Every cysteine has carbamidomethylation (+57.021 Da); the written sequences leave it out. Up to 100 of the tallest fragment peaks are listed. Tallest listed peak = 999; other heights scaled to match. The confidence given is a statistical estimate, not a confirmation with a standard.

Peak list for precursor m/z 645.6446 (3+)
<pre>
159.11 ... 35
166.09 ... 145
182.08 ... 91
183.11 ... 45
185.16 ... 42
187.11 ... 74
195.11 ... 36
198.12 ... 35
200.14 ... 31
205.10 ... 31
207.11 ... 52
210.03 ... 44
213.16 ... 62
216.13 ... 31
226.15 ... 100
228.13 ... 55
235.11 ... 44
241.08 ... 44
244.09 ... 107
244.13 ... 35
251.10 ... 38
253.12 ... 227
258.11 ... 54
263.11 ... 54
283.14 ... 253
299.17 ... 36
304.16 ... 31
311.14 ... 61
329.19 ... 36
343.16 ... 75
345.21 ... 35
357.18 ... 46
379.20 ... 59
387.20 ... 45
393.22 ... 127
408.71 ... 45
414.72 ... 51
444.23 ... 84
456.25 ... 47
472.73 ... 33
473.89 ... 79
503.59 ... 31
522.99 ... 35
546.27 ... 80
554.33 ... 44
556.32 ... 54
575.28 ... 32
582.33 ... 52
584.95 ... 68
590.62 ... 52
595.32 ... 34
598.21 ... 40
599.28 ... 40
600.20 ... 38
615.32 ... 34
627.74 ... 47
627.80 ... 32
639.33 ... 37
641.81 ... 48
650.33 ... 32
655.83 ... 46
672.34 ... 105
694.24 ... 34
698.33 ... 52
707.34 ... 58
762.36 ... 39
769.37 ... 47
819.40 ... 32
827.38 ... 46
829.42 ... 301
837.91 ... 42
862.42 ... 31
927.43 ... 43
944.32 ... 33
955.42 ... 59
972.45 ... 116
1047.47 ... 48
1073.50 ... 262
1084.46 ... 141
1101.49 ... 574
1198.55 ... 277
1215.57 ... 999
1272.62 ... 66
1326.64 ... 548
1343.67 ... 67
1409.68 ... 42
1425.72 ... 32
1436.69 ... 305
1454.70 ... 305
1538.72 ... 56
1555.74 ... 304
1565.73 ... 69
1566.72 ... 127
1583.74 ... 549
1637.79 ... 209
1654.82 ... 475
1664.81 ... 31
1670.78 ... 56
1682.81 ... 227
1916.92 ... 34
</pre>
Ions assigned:
b9: 1101.49
b13: 1583.74
b11: 1326.64
a14: 1654.82
b12-H2O: 1436.69
b12: 1454.70
a13: 1555.74
b10: 1198.55
a9: 1073.50
b14: 1682.81
y2: 253.12
y1: 166.09
b9-NH3: 1084.46
b13-NH3: 1566.72
b8: 972.45
b13-H2O: 1565.73
b8-NH3: 955.42
internal-PKQEV: 582.33
internal-QEV: 357.18
b3: 387.20
y2-H2O: 235.11
b5-H2O: 639.33
b14-H2O: 1664.81
Candidate sequences:
1. TRENREGEEPKQEVSF | very strong
Molecular formula: C80H127N25O31
Calculated mass: 1933.9130 Da
Matched intensity: 48%
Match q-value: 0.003
Protein match: Hyaluronan/mRNA-binding protein domain-containing protein (vig-1, H2KYR1)
Position in protein: 129-144
Species: Caenorhabditis elegans
Order not shown by the fragments: T1-E3, N4-E8

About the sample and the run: Organism(s): Caenorhabditis elegans. Sample conditions: strain: syp-4::ha(ie29); gfp::cosa-1(meIs8); genotype: HA-tagged SYP-4, GFP-tagged COSA-1; material: meiotic nuclei from germline; time: young adult (48 hours after L1); medium: peptone-enriched nematode growth medium with E. coli OP50; treatment: bait: anti-HA antibody (SYP-4::HA); extract: anti-HA immunoprecipitation, in-gel digestion. The peptides come from proteins digested with chymotrypsin.